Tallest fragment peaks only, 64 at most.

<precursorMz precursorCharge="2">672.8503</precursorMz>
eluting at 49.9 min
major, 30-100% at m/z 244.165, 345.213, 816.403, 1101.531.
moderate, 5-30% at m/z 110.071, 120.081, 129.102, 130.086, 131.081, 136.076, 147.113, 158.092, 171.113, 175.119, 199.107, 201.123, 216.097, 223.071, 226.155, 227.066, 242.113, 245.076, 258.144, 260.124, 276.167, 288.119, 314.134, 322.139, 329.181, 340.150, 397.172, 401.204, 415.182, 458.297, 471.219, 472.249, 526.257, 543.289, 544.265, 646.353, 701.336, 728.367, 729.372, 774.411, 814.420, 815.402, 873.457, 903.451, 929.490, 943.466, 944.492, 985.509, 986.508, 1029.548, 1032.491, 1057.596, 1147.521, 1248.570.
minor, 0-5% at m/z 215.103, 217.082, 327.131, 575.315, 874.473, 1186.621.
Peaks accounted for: y1 +K at 147.113 | y2 +P at 244.165 | y7 at 873.457 | y8 +A at 944.492 | y10 +EI at 1186.621 | b2 +[+57.0215]-TE at 288.119 | b3 +I at 401.204 | b8 at 986.508 | b9 +D at 1101.531 | y1-H2O at 129.102 | y1-NH3 at 130.086 | y2-H2O at 226.155 | a1 at 131.081 | a2 at 260.124 | internal PND at 327.131 | immonium F at 120.081
Peptide: [+57.0215]-TEIAFRPNDPK
Match confidence: 80%
Measured neutral mass: 1343.686 Da

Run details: Material from Bos taurus was analysed. The sample: material: rod outer segment membranes. The digesting enzyme was trypsin. The instrument in this experiment was Orbitrap Exploris 480; ions were fragmented by HCD.